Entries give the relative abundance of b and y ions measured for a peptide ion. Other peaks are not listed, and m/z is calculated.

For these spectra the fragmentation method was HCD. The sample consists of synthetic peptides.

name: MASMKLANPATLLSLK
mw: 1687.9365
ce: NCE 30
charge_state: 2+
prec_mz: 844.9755
productMz: [147.11, 203.08, 260.20, 290.12, 347.23, 421.16, 460.31, 472.74, 508.26, 549.25, 558.78, 573.40, 615.32, 634.90, 662.34, 671.86, 674.44, 700.42, 715.38, 733.37, 743.94, 779.46, 842.53, 847.42, 956.58, 1015.51, 1027.61, 1116.55, 1140.70, 1229.64, 1268.79, 1342.72, 1399.83, 1429.75, 1486.87]
height: [18, 14, 17, 51, 35, 15, 19, 3, 6, 17, 13, 11, 2, 26, 57, 2, 9, 11, 7, 36, 21, 12, 85, 34, 57, 6, 100, 10, 89, 10, 27, 6, 2, 2, 3]
label: ["y1", "b2", "y2", "b3", "y3", "b4", "y4", "b9++", "b10++", "b5", "b11++", "y5", "b12++", "y12++", "b6", "b13++", "y6", "y13++", "b14++", "b7", "y14++", "y15++", "y8", "b8", "y9", "b10", "y10", "b11", "y11", "b12", "y12", "b13", "y13", "b14", "y14"]

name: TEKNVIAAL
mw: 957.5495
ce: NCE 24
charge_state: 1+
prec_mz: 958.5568
productMz: [473.24, 572.30, 600.37, 685.39, 728.47, 756.43, 827.46]
height: [11, 47, 6, 86, 14, 78, 100]
label: ["b4", "b5", "y6", "b6", "y7", "b7", "b8"]

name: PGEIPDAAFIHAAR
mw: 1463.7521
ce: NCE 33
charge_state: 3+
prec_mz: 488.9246
productMz: [155.08, 175.12, 227.63, 246.16, 284.12, 284.17, 317.19, 357.71, 393.22, 397.21, 428.74, 454.25, 486.26, 534.78, 567.34, 591.32, 609.29, 680.33, 714.40, 751.36, 785.44, 856.48, 898.43, 971.51, 1068.56]
height: [31, 15, 21, 6, 100, 4, 21, 10, 7, 29, 17, 65, 6, 87, 44, 6, 11, 11, 41, 12, 22, 19, 3, 22, 26]
label: ["b2", "y1", "y4++", "y2", "b3", "y5++", "y3", "y6++", "y7++", "b4", "y8++", "y4", "y9++", "y10++", "y5", "y11++", "b6", "b7", "y6", "b8", "y7", "y8", "b9", "y9", "y10"]

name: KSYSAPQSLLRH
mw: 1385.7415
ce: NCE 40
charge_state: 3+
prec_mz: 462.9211
productMz: [156.08, 213.13, 216.13, 269.68, 312.18, 313.19, 317.66, 379.20, 425.26, 425.75, 466.23, 537.27, 538.35, 625.38, 634.32, 753.44, 762.38, 849.41, 850.49, 921.53, 1008.56]
height: [58, 2, 7, 4, 15, 4, 2, 4, 47, 21, 8, 68, 29, 100, 7, 29, 4, 2, 28, 4, 6]
label: ["y1", "y3++", "b2", "y4++", "y2", "y5++", "b6++", "b3", "y3", "y7++", "b4", "b5", "y4", "y5", "b6", "y6", "b7", "b8", "y7", "y8", "y9"]

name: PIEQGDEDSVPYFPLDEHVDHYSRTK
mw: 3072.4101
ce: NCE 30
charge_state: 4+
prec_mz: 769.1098
productMz: [147.11, 211.14, 248.16, 340.19, 396.21, 404.26, 468.25, 491.29, 525.27, 532.93, 571.79, 581.95, 636.31, 636.31, 640.29, 654.36, 668.66, 693.82, 750.37, 791.42, 798.89, 807.36, 872.43, 884.36, 906.44, 953.96, 971.40, 1002.48, 1005.51, 1070.46, 1142.57, 1271.61, 1386.64, 1596.78]
height: [1, 5, 1, 8, 1, 1, 11, 4, 2, 7, 2, 6, 8, 8, 13, 6, 33, 5, 6, 25, 100, 1, 53, 18, 10, 16, 25, 90, 5, 10, 5, 5, 1, 4]
label: ["y1", "b2", "y2", "b3", "y6++", "y3", "b4", "y4", "b5", "y13+++", "y9++", "y14+++", "y15+++", "y10++", "b6", "y5", "y16+++", "y11++", "y12++", "y6", "y13++", "b21+++", "y14++", "b8", "y7", "y15++", "b9", "y16++", "y8", "b10", "y9", "y10", "y11", "y13"]

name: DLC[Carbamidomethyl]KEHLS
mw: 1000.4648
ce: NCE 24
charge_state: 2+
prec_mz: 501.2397
productMz: [106.05, 219.13, 229.12, 448.72, 896.43]
height: [46, 13, 13, 100, 20]
label: ["y1", "y2", "b2", "b7++", "b7"]

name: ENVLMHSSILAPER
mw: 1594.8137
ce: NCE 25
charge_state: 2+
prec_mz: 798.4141
productMz: [175.12, 244.09, 304.16, 343.16, 401.21, 456.25, 472.25, 505.27, 570.80, 585.34, 587.29, 627.34, 676.87, 698.42, 724.34, 733.89, 785.45, 811.38, 872.48, 898.41, 1009.54, 1011.49, 1124.58, 1140.58, 1195.61, 1253.67, 1352.74, 1421.71]
height: [9, 24, 2, 51, 43, 34, 27, 25, 19, 18, 15, 31, 17, 9, 23, 14, 26, 14, 72, 4, 100, 7, 14, 56, 25, 24, 2, 5]
label: ["y1", "b2", "y2", "b3", "y3", "b4", "y4", "y9++", "y10++", "y5", "b5", "y11++", "y12++", "y6", "b6", "y13++", "y7", "b7", "y8", "b8", "y9", "b9", "b10", "y10", "b11", "y11", "y12", "b13"]

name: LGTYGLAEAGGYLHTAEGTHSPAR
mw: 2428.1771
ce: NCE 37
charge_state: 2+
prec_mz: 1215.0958
productMz: [171.11, 175.12, 246.16, 272.16, 343.21, 430.24, 435.22, 492.25, 567.30, 605.33, 668.35, 676.37, 725.37, 812.89, 854.41, 877.42, 912.93, 925.45, 969.48, 997.99, 1026.50, 1079.52, 1163.56, 1276.64, 1439.70, 1496.72, 1553.75, 1624.78, 1753.83, 1824.86, 1994.97]
height: [23, 36, 4, 29, 60, 50, 4, 19, 32, 5, 15, 5, 100, 7, 34, 7, 6, 64, 9, 4, 91, 4, 98, 50, 14, 19, 63, 47, 27, 29, 4]
label: ["b2", "y1", "y2", "b3", "y3", "y4", "b4", "b5", "y5", "b6", "y6", "b7", "y7", "y16++", "y8", "y17++", "y18++", "y9", "y19++", "y20++", "y10", "y21++", "y11", "y12", "y13", "y14", "y15", "y16", "y17", "y18", "y20"]

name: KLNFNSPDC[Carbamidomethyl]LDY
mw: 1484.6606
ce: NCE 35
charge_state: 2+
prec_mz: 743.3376
productMz: [182.08, 242.19, 297.11, 356.23, 410.19, 458.73, 503.30, 538.75, 570.22, 617.34, 704.37, 782.30, 801.43, 869.33, 916.45, 1076.48, 1189.57, 1304.59]
height: [100, 12, 91, 20, 5, 10, 21, 3, 5, 19, 65, 16, 4, 5, 66, 39, 10, 13]
label: ["y1", "b2", "y2", "b3", "y3", "b8++", "b4", "b9++", "y4", "b5", "b6", "y6", "b7", "y7", "b8", "b9", "b10", "b11"]

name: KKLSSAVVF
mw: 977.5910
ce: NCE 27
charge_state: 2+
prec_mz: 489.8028
productMz: [166.09, 257.20, 265.15, 308.19, 357.73, 364.22, 370.28, 407.26, 457.31, 544.35, 615.38, 714.45, 722.41, 813.52, 850.50]
height: [42, 3, 44, 1, 22, 1, 2, 19, 3, 2, 9, 100, 1, 34, 1]
label: ["y1", "b2", "y2", "b6++", "b7++", "y3", "b3", "b8++", "b4", "b5", "b6", "b7", "y7", "b8", "y8"]

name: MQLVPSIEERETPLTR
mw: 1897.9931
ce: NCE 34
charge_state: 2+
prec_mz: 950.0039
productMz: [175.12, 260.11, 373.19, 472.26, 486.30, 501.27, 587.35, 714.38, 716.39, 763.91, 820.45, 872.49, 884.48, 1001.54, 1183.61, 1312.66, 1330.70, 1427.75, 1724.89]
height: [31, 100, 77, 7, 10, 10, 14, 26, 8, 7, 6, 3, 3, 4, 3, 4, 3, 18, 4]
label: ["y1", "b2", "b3", "b4", "y4", "y8++", "y5", "y12++", "y6", "y13++", "y14++", "y7", "y15++", "y8", "b10", "b11", "y11", "y12", "b15"]

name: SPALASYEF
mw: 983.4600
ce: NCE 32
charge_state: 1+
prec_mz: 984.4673
productMz: [166.09, 185.09, 256.13, 295.13, 369.21, 440.25, 458.19, 527.28, 690.35, 819.39, 897.44]
height: [1, 21, 100, 4, 46, 33, 1, 8, 2, 3, 1]
label: ["y1", "b2", "b3", "y2", "b4", "b5", "y3", "b6", "b7", "b8", "y8"]

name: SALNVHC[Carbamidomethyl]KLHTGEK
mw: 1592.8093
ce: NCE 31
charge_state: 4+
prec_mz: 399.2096
productMz: [147.11, 159.08, 286.15, 333.18, 342.69, 370.52, 386.20, 403.55, 434.22, 441.56, 479.25, 483.24, 486.75, 502.93, 512.27, 555.28, 571.28, 580.80, 604.81, 661.84, 684.37, 718.38, 812.46, 972.49, 1109.55]
height: [38, 45, 12, 25, 4, 10, 12, 11, 42, 25, 57, 5, 24, 8, 8, 100, 37, 3, 35, 71, 18, 7, 15, 23, 8]
label: ["y1", "b2", "y5++", "y3", "y6++", "y9+++", "b4", "y10+++", "y4", "y11+++", "y12+++", "b13+++", "y8++", "y13+++", "b9++", "y9++", "y5", "b10++", "y10++", "y11++", "y6", "y12++", "y7", "y8", "y9"]

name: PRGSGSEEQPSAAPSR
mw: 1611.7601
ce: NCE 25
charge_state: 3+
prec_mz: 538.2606
productMz: [175.12, 180.11, 215.62, 254.16, 262.15, 294.66, 311.18, 336.16, 343.19, 359.20, 398.21, 400.68, 407.21, 430.24, 455.24, 464.71, 471.74, 501.28, 513.24, 542.27, 556.75, 588.31, 627.79, 671.31, 676.32, 685.36, 800.35, 813.42, 928.41, 942.46]
height: [1, 1, 1, 1, 1, 1, 1, 6, 100, 13, 8, 28, 3, 11, 1, 83, 1, 12, 4, 4, 5, 14, 3, 15, 1, 92, 16, 2, 28, 1]
label: ["y1", "y3++", "y4++", "b2", "y2", "y6++", "b3", "b7++", "y7++", "y3", "b4", "b8++", "y8++", "y4", "b5", "b9++", "y9++", "y5", "b10++", "b6", "b11++", "y6", "b13++", "b7", "b14++", "y7", "b8", "y8", "b9", "y9"]